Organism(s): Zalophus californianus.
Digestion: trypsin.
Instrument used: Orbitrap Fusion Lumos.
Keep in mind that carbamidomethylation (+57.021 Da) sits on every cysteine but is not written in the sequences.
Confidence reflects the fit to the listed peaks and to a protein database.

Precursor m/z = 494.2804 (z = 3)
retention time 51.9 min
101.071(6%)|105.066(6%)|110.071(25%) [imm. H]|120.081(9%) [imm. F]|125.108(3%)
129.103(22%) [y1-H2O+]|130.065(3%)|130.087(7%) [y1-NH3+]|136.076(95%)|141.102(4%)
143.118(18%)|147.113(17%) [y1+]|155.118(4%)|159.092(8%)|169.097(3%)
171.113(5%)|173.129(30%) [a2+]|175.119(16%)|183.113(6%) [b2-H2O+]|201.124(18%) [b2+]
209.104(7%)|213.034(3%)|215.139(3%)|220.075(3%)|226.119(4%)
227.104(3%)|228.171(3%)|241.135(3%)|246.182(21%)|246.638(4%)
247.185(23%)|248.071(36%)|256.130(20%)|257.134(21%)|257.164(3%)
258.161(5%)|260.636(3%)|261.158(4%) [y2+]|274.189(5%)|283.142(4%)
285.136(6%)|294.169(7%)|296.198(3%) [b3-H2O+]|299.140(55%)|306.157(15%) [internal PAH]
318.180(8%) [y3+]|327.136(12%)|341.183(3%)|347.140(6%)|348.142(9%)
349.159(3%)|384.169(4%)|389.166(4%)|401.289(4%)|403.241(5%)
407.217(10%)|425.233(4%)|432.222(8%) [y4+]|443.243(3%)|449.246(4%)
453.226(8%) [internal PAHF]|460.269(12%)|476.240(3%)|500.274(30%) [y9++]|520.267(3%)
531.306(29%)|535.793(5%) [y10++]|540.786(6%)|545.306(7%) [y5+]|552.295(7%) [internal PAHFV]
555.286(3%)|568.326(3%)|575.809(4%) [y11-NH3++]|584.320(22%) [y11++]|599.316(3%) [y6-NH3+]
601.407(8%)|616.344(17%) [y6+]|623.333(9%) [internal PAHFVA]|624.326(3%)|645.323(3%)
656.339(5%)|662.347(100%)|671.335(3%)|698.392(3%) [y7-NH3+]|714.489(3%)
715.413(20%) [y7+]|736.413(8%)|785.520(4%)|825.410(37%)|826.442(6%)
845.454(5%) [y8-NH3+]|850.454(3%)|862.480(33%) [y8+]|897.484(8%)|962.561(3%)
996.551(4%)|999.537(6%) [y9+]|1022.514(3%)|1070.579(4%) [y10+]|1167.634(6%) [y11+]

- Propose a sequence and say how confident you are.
  LSIPAHFVALNGNK
Posterior probability: 99%

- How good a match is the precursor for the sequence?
  The calculated m/z comes out at 494.2805, for an error of -0.3 ppm.

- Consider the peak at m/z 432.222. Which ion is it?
  m/z 432.222 = y4+; the last 4 residues (NGNK), charge 1+.